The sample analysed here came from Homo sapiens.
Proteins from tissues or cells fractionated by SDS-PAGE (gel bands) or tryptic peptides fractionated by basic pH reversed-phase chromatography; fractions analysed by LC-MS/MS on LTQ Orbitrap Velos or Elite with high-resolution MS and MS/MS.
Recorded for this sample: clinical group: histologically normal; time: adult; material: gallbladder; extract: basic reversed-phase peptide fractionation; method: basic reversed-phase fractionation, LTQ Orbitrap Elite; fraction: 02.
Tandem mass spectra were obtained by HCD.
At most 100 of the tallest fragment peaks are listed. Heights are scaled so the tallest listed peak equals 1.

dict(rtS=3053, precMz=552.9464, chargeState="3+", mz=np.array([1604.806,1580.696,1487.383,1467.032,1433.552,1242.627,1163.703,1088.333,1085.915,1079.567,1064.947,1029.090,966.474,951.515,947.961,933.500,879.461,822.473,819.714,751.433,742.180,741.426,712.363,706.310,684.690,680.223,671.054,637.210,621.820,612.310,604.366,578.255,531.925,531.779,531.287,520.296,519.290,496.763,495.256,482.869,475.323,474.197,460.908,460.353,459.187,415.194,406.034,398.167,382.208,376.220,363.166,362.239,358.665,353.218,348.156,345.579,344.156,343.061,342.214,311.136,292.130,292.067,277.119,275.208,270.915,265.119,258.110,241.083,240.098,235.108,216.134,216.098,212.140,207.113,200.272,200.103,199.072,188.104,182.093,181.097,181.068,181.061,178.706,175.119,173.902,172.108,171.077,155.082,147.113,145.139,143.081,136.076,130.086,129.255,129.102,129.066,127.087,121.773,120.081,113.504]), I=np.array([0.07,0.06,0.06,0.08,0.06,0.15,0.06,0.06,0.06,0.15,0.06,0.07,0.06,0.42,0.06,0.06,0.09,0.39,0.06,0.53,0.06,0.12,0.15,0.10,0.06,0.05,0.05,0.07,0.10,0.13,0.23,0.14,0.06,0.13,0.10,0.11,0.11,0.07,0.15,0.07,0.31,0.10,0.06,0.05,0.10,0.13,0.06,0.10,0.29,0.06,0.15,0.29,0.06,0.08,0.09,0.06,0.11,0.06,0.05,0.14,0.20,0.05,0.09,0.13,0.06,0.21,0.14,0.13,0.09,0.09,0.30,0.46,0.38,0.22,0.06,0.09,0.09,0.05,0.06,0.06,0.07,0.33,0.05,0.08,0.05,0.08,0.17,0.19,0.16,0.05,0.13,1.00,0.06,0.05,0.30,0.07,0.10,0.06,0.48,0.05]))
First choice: SQQAYQEAFEISKK - 0.99
PTMs: none; Monoisotopic mass: 1655.8155 Da; Mass error: +1.1 ppm; Bonds covered: 12 of 13; Order not fixed by the main ion series: S1-Q2
Assigned peaks:
120.081 Imm-F
129.102 y1-H2O
130.086 y1-NH3
136.076 Imm-Y
147.113 y1
172.108 int. QA-CO
188.104 a2
199.072 b2-NH3
200.103 int. QA
207.113 int. AY-CO
216.098 b2
216.134 int. SK
235.108 int. AY
240.098 int. QE-H2O
258.110 int. QE
275.208 y2
277.119 int. FE
292.130 int. YQ
344.156 b3
348.156 int. EAF
362.239 y3
363.166 int. QAY
376.220 y6^2
398.167 b4-NH3
415.194 b4
475.323 y4
531.287 y9-H2O^2
531.779 y9-NH3^2
578.255 b5
604.366 y5
621.820 y10^2
706.310 b6
712.363 y12-H2O^2
751.433 y6
822.473 y7
933.500 y8-H2O
951.515 y8
1079.567 y9
1242.627 y10